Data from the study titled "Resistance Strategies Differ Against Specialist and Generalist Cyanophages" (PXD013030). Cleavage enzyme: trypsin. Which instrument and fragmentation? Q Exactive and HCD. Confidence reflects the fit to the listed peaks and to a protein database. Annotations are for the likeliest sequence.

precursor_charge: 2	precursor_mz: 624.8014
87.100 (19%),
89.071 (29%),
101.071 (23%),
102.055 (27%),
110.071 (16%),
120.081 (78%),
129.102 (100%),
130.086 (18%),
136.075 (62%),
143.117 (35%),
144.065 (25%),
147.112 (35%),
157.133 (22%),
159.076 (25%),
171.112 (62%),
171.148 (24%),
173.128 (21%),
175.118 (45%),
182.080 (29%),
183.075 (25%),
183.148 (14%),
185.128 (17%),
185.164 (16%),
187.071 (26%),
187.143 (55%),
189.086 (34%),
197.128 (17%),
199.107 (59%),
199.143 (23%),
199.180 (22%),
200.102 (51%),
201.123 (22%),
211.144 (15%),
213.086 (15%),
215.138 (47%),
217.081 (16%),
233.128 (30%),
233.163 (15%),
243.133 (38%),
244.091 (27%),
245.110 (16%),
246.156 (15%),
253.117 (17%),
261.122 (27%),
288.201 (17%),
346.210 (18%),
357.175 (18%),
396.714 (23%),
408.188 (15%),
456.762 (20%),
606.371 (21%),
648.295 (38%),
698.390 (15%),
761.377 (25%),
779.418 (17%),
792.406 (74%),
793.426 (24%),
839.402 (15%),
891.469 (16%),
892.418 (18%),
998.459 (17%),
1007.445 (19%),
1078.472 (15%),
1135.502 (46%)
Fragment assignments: 147.112 -> y1 +K, 648.295 -> y5, 761.377 -> y6 +I, 892.418 -> y7 +M, 1007.445 -> y8 +N[Deamidated], 1078.472 -> y9 +A, 1135.502 -> y10 +G, 171.112 -> b2 +IG, 357.175 -> b4 +AN[Deamidated], 129.102 -> y1-H2O, 130.086 -> y1-NH3, 143.117 -> a2, 102.055 -> immonium E
Suggested sequence: IGAN[Deamidated]MIWDAEK - secure, 98%
Mods: deamidation on N4; Monoisotopic mass: 1247.5856 Da; Error: +2.1 ppm; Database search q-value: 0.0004; Observed mass: 1247.588 Da